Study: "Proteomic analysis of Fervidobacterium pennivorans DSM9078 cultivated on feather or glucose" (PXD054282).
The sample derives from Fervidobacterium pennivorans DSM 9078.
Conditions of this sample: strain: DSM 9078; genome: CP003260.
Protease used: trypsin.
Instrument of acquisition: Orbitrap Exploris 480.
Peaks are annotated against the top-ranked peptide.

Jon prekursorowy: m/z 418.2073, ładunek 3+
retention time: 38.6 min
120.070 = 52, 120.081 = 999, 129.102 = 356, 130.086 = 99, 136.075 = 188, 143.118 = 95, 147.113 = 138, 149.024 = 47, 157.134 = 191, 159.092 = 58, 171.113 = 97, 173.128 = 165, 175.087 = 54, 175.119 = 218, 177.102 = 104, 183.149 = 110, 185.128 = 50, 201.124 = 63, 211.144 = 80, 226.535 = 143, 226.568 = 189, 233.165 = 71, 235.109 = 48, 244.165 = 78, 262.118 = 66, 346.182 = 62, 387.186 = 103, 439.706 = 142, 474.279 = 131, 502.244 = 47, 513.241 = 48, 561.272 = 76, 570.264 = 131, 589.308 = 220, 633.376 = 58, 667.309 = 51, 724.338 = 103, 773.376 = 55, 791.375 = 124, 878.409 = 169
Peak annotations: 120.08: immonium F, 589.31: y5, 175.12: y1, 878.41: y7, 439.71: y7++, 570.26: y10++, 474.28: y4, 791.38: y6, 387.19: y6-H2O++, 171.11: b2, 143.12: a2, 262.12: internal GGF, 346.18: y3, 159.09: immonium W, 773.38: y6-H2O, 513.24: y8++, 235.11: internal FS
Peptide: LGGFSW(ox)DKNGR, probable, 90%
Modified residues: oxidation on W6; Formula: C55H81N17O17; Share of listed intensity explained: 52%; Bond coverage: 9 of 10; From protein: ABC-type dipeptide transport system, periplasmic component (Ferpe_1837, H9UEE5); Protein's organism: Fervidobacterium pennivorans; Observed mass: 1251.600 Da; Residues whose order the peaks leave open: N9-G10